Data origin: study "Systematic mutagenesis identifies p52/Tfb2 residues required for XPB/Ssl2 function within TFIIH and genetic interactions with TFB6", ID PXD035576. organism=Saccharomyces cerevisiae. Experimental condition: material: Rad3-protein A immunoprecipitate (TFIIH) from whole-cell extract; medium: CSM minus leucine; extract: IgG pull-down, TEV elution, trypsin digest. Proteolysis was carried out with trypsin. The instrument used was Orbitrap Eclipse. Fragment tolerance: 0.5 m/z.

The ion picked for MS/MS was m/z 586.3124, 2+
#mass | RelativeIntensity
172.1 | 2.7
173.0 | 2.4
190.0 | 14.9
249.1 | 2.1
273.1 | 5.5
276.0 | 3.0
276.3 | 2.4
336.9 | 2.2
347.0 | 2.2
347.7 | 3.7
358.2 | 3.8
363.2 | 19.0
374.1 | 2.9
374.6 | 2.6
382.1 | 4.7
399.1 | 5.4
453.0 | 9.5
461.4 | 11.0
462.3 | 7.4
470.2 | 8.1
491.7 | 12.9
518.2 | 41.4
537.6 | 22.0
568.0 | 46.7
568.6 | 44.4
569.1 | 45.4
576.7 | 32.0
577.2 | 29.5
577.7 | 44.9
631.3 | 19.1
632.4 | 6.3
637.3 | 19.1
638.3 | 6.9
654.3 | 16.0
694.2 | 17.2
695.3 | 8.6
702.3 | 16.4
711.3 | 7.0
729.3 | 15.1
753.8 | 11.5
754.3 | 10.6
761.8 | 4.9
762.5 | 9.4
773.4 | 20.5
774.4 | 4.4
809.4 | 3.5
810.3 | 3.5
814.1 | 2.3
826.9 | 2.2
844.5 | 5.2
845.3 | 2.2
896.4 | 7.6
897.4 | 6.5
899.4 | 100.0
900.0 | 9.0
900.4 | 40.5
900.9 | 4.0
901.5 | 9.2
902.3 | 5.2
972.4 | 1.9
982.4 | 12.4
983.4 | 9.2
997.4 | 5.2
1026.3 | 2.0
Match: GNVGAAALGNATR - confident
Modifications: none; Calculated monoisotopic mass: 1170.6105 Da; Matched intensity: 36%; Backbone bonds with an ion: 11 of 12; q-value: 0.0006; Neutral mass: 1170.610 Da; Order taken from the database: G1-N2
Peak labels: b2 = 172.1; y2 = 276.0; y3 = 347.0; b5-NH3 = 382.1; b5 = 399.1; y4 = 461.4; b6 = 470.2; y11-H2O 2+ = 491.7; y5 = 518.2; precursor-H2O 2+ = 577.7; y6 = 631.3; y6 iso1 = 632.4; b8-NH3 = 637.3; b8-NH3 iso1 = 638.3; b8 = 654.3; y7 = 702.3; b9 = 711.3; y8 = 773.4; y8 iso1 = 774.4; y9 = 844.5; b11 = 896.4; y10 = 901.5; y10 iso1 = 902.3; y11-H2O = 982.4; y11-H2O iso1 = 983.4; b12 = 997.4